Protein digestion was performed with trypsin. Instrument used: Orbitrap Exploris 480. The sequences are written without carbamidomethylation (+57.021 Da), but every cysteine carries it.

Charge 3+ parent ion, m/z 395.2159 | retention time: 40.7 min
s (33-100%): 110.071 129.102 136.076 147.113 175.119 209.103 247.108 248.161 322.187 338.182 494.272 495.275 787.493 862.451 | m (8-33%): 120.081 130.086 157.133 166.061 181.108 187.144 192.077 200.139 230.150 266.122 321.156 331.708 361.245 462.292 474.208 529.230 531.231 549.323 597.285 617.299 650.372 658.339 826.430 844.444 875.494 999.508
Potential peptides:
  LAHPDTSTLTK | 99%
Error: +1.2 ppm | Intensity explained: 42% | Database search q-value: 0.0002
Peak labels:
110.071	imm. H
129.102	y(1)-H2O
130.086	y(1)-NH3
147.113	y(1)
157.133	a(2)
230.150	y(2)-H2O
248.161	y(2)
322.187	b(3)
361.245	y(3)
462.292	y(4)
549.323	y(5)
617.299	b(6)-H2O
650.372	y(6)
844.444	y(8)-H2O
862.451	y(8)
999.508	y(9)